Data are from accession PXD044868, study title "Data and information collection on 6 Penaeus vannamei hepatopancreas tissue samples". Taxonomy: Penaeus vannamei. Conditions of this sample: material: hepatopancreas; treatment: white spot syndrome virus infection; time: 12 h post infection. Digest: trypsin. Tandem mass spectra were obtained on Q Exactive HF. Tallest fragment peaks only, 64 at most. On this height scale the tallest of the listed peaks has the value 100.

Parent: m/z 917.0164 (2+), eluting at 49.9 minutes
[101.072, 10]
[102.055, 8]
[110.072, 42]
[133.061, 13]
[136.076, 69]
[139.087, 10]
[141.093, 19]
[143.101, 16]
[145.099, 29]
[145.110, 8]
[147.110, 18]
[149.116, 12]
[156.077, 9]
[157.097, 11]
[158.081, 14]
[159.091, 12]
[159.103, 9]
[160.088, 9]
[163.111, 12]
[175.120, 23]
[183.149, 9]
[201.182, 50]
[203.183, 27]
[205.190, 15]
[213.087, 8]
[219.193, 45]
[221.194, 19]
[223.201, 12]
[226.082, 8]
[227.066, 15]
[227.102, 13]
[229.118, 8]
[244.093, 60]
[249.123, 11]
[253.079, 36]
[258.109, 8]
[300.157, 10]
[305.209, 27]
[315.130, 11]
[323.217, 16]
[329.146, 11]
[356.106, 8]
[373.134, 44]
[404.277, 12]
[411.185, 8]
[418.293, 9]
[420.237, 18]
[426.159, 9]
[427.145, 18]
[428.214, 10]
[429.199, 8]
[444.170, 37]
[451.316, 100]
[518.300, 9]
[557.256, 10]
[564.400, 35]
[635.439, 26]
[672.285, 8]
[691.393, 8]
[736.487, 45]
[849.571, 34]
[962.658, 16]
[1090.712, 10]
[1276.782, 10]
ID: DQEALDAQLITAIK[iTRAQ8plex]
Match confidence: near certain
Other possibilities: none close
Mods: an iTRAQ 8-plex tag on K14 | Elemental formula: C73[13C]7H137N20[15N]O27 | Theoretical neutral mass: 1832.0198 Da | Matched intensity: 44% | Bonds covered: 12 of 13 | Observed mass: 1832.018 Da
Fragment ions: [(101.072, "Q immonium"), (102.055, "E immonium"), (226.082, "b_2-H2O"), (227.066, "b_2-NH3"), (244.093, "b_2"), (300.157, "int. ALD"), (315.130, "int. DAQ"), (329.146, "int. QEA"), (356.106, "b_3-NH3"), (373.134, "b_3"), (426.159, "b_4-H2O"), (427.145, "b_4-NH3"), (428.214, "int. LDAQ"), (429.199, "int. EALD"), (444.170, "b_4"), (451.316, "y_1"), (557.256, "b_5"), (564.400, "y_2"), (635.439, "y_3"), (672.285, "b_6"), (736.487, "y_4"), (849.571, "y_5"), (962.658, "y_6"), (1090.712, "y_7"), (1276.782, "y_9")]